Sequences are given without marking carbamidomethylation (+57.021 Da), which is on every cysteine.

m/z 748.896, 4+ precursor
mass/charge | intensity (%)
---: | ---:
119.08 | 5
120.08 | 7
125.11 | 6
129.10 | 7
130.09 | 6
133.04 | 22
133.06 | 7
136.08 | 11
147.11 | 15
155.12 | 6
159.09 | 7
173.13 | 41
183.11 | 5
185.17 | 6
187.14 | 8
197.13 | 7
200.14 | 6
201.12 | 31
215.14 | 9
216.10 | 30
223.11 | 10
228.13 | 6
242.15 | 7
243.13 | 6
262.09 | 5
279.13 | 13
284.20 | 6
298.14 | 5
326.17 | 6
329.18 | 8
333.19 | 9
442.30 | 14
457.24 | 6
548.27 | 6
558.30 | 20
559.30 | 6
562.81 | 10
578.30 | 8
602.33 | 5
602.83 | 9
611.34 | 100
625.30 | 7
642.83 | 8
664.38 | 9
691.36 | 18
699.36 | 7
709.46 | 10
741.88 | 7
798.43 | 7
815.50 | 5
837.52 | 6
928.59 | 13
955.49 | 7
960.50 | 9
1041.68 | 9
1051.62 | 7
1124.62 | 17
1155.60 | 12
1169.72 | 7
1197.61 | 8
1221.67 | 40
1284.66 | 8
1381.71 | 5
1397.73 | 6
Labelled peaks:
mz,ion
129.10,y1-H2O
130.09,y1-NH3
133.04,immonium C(cam)
147.11,y1
159.09,immonium W
173.13,a2
183.11,b2-H2O
187.14,internal TL-CO
197.13,internal PV
200.14,internal NI-CO
201.12,b2
215.14,internal TL
228.13,internal NI
243.13,internal IE
262.09,internal TC
284.20,internal VAI
298.14,b3-H2O
333.19,y2
558.30,y4
562.81,y9^2+
578.30,b11^2+
602.83,y10-NH3^2+
611.34,y10^2+
664.38,internal PPNINK
691.36,y11^2+
699.36,b13^2+
741.88,y12^2+
798.43,y13^2+
960.50,y25^3+
1124.62,y9
1155.60,b11
1221.67,y10
1381.71,y11
1397.73,b13
Possible identities:
- LSDDSTLRPVAIELTCPPNINKPQWK, probable
Mods: only the fixed ones
Calculated monoisotopic mass: 2991.5488 Da
Share of listed intensity explained: 66%
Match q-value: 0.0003
Observed mass: 2991.555 Da
Termini: one end was not made by the enzyme

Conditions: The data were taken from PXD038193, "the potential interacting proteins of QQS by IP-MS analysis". The sample comes from Arabidopsis thaliana. Experimental condition: material: anthers; time: flower stage 12-15; genotype: wild type; extract: anti-FLAG immunoprecipitation. Cleaved with trypsin. Instrument and fragmentation method: LTQ, HCD.